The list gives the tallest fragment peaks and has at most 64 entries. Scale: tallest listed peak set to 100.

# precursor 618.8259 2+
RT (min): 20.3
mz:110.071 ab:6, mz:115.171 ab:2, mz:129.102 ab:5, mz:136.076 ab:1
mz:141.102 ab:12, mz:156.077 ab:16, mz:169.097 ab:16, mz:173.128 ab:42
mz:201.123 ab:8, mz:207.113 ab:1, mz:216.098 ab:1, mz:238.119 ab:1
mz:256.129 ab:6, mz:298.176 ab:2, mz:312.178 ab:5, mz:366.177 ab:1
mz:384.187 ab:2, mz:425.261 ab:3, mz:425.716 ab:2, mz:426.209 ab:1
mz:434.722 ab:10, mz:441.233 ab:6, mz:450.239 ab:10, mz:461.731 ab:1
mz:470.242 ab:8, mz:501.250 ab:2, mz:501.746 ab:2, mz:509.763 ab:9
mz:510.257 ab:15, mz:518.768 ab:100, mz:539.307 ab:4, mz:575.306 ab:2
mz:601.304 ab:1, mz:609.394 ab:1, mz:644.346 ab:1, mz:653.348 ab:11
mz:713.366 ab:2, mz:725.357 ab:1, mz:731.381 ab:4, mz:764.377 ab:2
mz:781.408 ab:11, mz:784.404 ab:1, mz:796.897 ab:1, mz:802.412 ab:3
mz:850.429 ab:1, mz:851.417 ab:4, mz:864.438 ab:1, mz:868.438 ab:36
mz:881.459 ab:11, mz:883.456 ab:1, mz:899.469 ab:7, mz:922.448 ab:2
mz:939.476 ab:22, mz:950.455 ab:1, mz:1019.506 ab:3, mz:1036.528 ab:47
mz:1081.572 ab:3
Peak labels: 156.077 y1 | 312.178 y2 | 425.261 y3 | 539.307 y4 | 653.348 y5 | 781.408 y6 | 868.438 y7 | 434.722 y7++ | 939.476 y8 | 470.242 y8++ | 1036.528 y9 | 518.768 y9++ | 575.306 y10++ | 201.123 b2 | 298.176 b3 | 1081.572 b10 | 764.377 y6-NH3 | 850.429 y7-H2O | 851.417 y7-NH3 | 425.716 y7-H2O++ | 426.209 y7-NH3++ | 922.448 y8-NH3 | 461.731 y8-NH3++ | 1019.506 y9-NH3 | 509.763 y9-H2O++ | 510.257 y9-NH3++ | 173.128 a2 | 141.102 int PA-CO | 169.097 int PA | 216.098 int SQ | 238.119 int PAS-H2O | 256.129 int PAS | 384.187 int PASQ | 110.071 immonium H
Leading candidate: SLPASQNNLRH
Confidence in the match: 99%
Other contenders: none
Modifications: none
Chemical formula: C51H85N19O17
Backbone bonds with an ion: 10 of 10
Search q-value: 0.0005
From protein: ADP-ribosylation factor-like protein 2-binding protein (ARL2BP, Q9Y2Y0)

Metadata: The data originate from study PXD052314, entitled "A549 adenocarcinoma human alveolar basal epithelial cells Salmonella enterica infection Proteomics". Species listed for the study: Escherichia coli and Homo sapiens. Sample conditions: strain: A549; material: cells. Protease: none. Tandem mass spectra were obtained on Orbitrap Exploris 480 by means of HCD fragmentation.